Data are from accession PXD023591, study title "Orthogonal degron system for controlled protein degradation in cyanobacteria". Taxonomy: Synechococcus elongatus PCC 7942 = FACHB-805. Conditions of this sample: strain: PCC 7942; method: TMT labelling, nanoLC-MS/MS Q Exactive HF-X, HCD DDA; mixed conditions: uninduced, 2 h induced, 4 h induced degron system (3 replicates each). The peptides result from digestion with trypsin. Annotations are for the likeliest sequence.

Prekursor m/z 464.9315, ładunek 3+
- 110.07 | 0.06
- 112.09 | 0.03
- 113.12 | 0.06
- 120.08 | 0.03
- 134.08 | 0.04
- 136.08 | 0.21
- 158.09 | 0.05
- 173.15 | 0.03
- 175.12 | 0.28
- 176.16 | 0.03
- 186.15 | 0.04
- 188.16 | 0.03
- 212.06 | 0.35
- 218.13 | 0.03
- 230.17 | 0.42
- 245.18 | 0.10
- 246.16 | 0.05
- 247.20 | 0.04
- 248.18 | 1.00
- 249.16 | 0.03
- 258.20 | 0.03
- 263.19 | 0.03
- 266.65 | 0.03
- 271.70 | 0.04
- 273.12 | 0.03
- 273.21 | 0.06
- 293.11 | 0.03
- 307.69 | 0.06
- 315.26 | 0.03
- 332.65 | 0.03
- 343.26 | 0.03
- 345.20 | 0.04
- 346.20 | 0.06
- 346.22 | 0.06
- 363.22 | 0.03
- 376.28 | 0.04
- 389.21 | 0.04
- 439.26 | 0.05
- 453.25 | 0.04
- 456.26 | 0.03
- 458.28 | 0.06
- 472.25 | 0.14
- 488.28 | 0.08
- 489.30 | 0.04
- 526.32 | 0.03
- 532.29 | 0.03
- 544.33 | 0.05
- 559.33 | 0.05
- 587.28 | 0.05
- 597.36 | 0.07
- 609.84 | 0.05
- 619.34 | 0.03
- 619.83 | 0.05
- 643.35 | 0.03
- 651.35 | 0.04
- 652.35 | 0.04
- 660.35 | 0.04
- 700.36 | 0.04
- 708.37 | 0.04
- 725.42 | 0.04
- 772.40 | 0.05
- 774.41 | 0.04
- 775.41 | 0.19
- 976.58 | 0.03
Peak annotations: 175.12: y1; 389.21: y3; 488.28: y4; 651.35: y5; 708.37: y6; 343.26: b1; 307.69: b3++; 453.25: b6++; 609.84: b9++; 158.09: y1-NH3; 273.12: y2-NH3; 597.36: b3-NH3; 725.42: b5-NH3; 315.26: a1; 112.09: immonium R-NH3; 136.08: immonium Y; 230.17: whole tag
Call: [+229.1629]-LRDAGYVVDR
Confidence: 98%
Competing matches: n/a
Modified residues: a TMT 6/10/11-plex tag on the N-terminus
Elemental formula: C58[13C]4H102N17[15N]O18
Error: +0.2 ppm
Intensity explained: 31%
Backbone bonds with an ion: 7 of 9
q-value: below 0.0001
Neutral mass: 1391.773 Da
Stretches of unproven order: R2-D3, V8-D9